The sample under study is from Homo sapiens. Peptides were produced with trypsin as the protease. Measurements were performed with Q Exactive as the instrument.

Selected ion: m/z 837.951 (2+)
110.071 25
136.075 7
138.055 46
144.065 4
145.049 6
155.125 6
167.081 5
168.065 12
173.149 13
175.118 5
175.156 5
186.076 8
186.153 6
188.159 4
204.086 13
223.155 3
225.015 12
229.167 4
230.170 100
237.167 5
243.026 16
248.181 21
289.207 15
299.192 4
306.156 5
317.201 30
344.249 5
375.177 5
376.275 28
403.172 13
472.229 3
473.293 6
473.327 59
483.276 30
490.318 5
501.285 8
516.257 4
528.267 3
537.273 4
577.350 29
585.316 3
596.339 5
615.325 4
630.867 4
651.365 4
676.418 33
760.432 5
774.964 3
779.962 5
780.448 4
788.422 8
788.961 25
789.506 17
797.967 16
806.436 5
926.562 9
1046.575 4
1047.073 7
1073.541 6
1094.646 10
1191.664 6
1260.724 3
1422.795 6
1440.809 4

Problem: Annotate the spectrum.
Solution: y1+ (376.275) | y2+ (490.318) | y3+ (577.350) | y4+ (676.418) | y5+ (789.506) | y6+ (926.562) | y8+ (1094.646) | b1+ (317.201) | y2-NH3+ (473.293) | y10-H3PO4+ (1260.724) | y10-H3PO4++ (630.867) | b3-H3PO4+ (483.276) | b5-H3PO4+ (651.365) | b6-H3PO4+ (788.422) | a1+ (289.207) | p-H3PO4++ (788.961) | int(PAH) (306.156) | Imm-H (110.071) | whole tag (230.170)

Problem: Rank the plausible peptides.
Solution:
  [+229.1629]-SPS[+79.9663]PAHIVSNK[+229.1629] (very high, 99%)

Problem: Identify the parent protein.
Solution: Transcription factor 7-like 2 (TCF7L2, Q9NQB0), residues 177 to 187.